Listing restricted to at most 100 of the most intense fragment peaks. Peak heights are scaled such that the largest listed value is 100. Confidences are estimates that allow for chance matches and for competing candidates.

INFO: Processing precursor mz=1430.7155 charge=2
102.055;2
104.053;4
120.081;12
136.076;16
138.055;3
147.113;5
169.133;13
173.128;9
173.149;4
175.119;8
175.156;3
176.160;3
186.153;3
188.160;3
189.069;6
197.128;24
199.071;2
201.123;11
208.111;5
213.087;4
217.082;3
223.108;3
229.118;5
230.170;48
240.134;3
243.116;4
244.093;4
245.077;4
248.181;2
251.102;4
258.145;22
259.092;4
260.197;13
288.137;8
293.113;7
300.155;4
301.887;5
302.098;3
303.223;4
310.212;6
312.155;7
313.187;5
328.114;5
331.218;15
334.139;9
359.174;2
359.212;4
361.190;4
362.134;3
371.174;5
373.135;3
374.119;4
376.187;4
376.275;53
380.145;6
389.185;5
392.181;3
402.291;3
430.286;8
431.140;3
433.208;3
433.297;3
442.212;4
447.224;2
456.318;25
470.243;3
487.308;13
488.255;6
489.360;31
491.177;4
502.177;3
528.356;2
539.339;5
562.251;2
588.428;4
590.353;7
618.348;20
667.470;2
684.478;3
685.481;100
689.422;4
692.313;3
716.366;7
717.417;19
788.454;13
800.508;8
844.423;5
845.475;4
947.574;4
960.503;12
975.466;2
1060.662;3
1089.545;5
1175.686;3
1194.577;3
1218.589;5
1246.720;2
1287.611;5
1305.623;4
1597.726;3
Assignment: TVGMVAGDEESYEVFADLFDPVIK(tmt)
Reliability: 99%
Other candidates: none
Modifications: a TMT 6/10/11-plex tag on K24 | Precursor error: +2.6 ppm | Intensity explained: 54% | Backbone bonds with an ion: 13 of 23 | Species: Mus musculus | Precursor neutral mass: 2859.416 Da | Order not shown by the fragments: T1-V2, A6-F15
Peaks accounted for:
- 102.055: immonium E
- 104.053: immonium M
- 120.081: immonium F
- 136.076: immonium Y
- 173.128: a2
- 201.123: b2
- 230.170: intact tag
- 240.134: b3-H2O
- 244.093: int AGD
- 258.145: b3
- 288.137: int VGM
- 300.155: int ADL
- 302.098: int GDE
- 310.212: int PVI
- 312.155: int DPV
- 334.139: int FAD
- 359.174: int GMVA
- 361.190: a4
- 362.134: int ESY-H2O
- 371.174: b4-H2O
- 373.135: int AGDE
- 374.119: int DEE
- 376.187: int EVF
- 376.275: y1
- 380.145: int ESY
- 389.185: b4
- 392.181: int YEV
- 431.140: int GDEE
- 433.208: int VFAD
- 447.224: int EVFA
- 470.243: b5-H2O
- 488.255: b5
- 489.360: y2
- 588.428: y3
- 667.470: y4-H2O
- 685.481: y4
- 800.508: y5
- 947.574: y6
- 1060.662: y7
- 1175.686: y8
- 1246.720: y9

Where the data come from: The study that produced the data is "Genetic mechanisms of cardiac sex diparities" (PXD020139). Origin (species): Mus musculus. Conditions of this sample: material: heart; mixed conditions: sexes and strains or genotypes in one TMT set; fraction: 3. Protease used: trypsin. Fragmentation by HCD; spectra measured on Q Exactive HF.